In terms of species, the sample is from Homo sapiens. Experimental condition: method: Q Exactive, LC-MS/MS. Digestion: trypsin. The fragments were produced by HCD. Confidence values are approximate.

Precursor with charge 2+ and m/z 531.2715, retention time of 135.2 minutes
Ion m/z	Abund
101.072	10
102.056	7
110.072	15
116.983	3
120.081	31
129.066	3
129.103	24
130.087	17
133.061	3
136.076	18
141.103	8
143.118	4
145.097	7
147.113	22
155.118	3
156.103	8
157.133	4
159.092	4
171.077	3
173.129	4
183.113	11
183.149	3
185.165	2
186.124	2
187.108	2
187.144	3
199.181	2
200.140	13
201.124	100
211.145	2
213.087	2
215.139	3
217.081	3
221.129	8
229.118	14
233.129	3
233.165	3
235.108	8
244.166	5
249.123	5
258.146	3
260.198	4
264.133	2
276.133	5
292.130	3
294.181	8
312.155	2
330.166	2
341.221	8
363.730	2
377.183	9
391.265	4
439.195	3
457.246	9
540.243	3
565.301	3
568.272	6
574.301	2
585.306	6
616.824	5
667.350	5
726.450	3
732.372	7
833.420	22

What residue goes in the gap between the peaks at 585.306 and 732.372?
The spacing comes out at 147.066. That corresponds to phenylalanine (F), residue mass 147.068.

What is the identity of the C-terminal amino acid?
Lysine, K.

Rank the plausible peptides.
DITFQYFK [confident, 99%]

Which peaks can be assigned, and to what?
101.07: imm(Q); 120.08: imm(F); 129.10: y1-18; 130.09: y1-17; 136.08: imm(Y); 147.11: y1; 187.14: internal IT-28; 201.12: a2; 215.14: internal IT; 221.13: internal TF-28; 229.12: b2; 249.12: internal TF; 264.13: internal QY-28; 276.13: internal FQ; 292.13: internal QY; 294.18: y2; 312.16: b3-18; 330.17: b3; 377.18: internal TFQ; 439.20: internal FQY; 457.25: y3; 540.24: internal TFQY; 568.27: y4-17; 585.31: y4; 732.37: y5; 833.42: y6